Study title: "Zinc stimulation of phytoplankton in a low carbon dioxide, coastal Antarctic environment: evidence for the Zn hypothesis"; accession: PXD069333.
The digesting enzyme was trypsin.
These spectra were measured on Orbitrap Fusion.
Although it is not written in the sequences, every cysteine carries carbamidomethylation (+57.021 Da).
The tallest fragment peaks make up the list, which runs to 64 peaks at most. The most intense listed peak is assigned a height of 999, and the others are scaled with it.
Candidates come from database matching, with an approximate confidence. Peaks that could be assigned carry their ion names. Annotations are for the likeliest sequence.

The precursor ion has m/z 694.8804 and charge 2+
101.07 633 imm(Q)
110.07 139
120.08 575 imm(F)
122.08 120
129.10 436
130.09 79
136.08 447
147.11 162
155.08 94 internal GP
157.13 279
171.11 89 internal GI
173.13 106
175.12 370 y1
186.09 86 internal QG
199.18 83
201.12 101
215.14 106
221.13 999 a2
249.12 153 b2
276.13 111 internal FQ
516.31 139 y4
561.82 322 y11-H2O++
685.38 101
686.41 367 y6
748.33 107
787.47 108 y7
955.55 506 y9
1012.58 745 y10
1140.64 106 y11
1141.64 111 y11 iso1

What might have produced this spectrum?
TFQGPATGIIVER
Conf.: firm

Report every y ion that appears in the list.
y1, y4, y6, y7, y9, y10 and y11.